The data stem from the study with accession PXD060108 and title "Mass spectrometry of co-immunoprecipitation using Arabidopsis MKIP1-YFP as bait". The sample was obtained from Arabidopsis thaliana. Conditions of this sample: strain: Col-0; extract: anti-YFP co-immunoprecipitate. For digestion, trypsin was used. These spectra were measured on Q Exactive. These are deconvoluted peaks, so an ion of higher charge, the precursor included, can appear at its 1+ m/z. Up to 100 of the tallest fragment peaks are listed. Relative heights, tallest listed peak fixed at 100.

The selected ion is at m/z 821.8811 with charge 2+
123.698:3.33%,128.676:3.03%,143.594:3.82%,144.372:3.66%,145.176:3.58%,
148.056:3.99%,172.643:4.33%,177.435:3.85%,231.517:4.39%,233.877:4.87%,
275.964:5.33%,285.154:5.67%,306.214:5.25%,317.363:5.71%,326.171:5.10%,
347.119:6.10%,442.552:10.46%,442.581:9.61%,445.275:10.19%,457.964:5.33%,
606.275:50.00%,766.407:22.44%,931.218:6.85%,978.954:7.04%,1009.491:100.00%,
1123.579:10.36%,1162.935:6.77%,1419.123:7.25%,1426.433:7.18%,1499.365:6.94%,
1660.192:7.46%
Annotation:
  445.275 y4
  766.407 y7 +SSF
  1009.491 y9 +NE
  347.119 b4
Matches:
1) SSGDSSINESSFQGLK - 90%
Molecular formula: C67H107N19O29 | Intensity explained: 41% | Cleavages seen: 4 of 15 | Observed mass: 1641.748 Da